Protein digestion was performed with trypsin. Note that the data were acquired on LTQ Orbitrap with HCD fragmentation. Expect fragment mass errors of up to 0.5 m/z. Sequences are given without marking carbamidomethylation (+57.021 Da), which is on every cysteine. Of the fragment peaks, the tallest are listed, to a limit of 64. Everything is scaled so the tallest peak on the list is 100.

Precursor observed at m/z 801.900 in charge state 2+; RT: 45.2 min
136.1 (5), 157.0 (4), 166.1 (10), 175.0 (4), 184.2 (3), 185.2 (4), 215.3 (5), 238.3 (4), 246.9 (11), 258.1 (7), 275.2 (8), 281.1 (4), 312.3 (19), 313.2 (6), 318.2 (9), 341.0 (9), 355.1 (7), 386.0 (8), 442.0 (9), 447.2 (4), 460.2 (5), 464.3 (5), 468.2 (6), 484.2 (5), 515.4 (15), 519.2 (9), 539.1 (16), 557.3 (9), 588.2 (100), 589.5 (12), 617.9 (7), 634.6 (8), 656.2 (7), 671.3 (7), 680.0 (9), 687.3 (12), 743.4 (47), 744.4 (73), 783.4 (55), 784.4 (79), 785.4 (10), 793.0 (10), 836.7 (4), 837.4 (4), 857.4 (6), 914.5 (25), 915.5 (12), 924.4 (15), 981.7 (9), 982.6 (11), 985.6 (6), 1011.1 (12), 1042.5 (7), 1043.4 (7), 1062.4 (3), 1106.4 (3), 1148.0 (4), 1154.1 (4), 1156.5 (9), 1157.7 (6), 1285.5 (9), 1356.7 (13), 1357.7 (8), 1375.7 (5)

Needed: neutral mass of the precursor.
1601.785 Da; that is (m/z − 1.00728) times 2.

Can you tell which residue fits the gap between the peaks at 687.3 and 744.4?
The gap amounts to 57.1; the matching residue is glycine (G) at residue mass 57.0.

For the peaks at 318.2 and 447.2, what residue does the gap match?
The spacing of 129.0 matches glutamate (E), whose residue mass is 129.0.

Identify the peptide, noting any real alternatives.
VM[+15.9949]AENGAGIGPASGISR [99%]

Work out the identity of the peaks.
  157.0 y(1)-H2O
  175.0 y(1)
  246.9 b(2)
  318.2 b(3)
  447.2 b(4)
  519.2 y(5)
  671.3 b(7)-H2O
  687.3 y(7)
  743.4 y(16)-H2O^2
  744.4 y(8)
  793.0 p-H2O^2
  857.4 y(9)
  914.5 y(10)
  915.5 y(10) M+1
  985.6 y(11)
  1042.5 y(12)
  1156.5 y(13)
  1157.7 y(13) M+1
  1285.5 y(14)
  1356.7 y(15)
  1357.7 y(15) M+1

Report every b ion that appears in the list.
b2, b3 and b4.

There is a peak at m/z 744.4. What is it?
It is y(8) at m/z 744.4: the last 8 residues (GPASGISR), charge 1+.

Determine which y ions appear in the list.
y1, y5, y7, y8, y9, y10, y11, y12, y13, y14 and y15.